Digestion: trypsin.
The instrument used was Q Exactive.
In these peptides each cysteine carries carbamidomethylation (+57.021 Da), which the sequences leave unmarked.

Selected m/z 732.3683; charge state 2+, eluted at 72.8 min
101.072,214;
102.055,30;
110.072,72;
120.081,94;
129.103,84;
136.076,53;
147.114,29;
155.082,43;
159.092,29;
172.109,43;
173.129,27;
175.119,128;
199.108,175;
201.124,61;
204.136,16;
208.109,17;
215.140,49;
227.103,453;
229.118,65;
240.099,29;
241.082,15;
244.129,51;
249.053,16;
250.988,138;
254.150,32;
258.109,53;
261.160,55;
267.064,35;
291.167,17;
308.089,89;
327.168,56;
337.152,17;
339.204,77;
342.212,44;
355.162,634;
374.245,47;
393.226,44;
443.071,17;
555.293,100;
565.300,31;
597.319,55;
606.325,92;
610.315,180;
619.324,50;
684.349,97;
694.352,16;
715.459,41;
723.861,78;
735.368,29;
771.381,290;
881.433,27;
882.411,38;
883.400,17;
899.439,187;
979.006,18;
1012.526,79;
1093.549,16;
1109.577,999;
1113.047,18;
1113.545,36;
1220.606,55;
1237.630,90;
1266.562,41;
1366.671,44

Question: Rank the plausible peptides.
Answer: PEQPLQSSGFAFR - almost certain

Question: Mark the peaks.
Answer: 175.119 = y1 | 393.226 = y3 | 597.319 = y5 | 684.349 = y6 | 771.381 = y7 | 899.439 = y8 | 1012.526 = y9 | 1109.577 = y10 | 555.293 = y10++ | 1237.630 = y11 | 619.324 = y11++ | 1366.671 = y12 | 227.103 = b2 | 355.162 = b3 | 565.300 = b5 | 881.433 = y8-H2O | 882.411 = y8-NH3 | 1220.606 = y11-NH3 | 610.315 = y11-H2O++ | 337.152 = b3-H2O | 199.108 = a2 | 327.168 = a3 | 723.861 = prec-NH3++ | 240.099 = internal EQ-H2O | 258.109 = internal EQ | 339.204 = internal QPL | 101.072 = imm(Q) | 102.055 = imm(E) | 120.081 = imm(F)

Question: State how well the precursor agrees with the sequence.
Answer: The calculated m/z is 732.3675, so the error is +1.1 ppm.

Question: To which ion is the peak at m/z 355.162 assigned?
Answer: The peak at m/z 355.162 comes from b3, that is, the first 3 residues (PEQ), charge 1+.

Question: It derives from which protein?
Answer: Putative vitellogenin-2 (A0A4D5RGL4, Ixodes scapularis), residues 37 to 49; number of other genes with the same peptide: 3.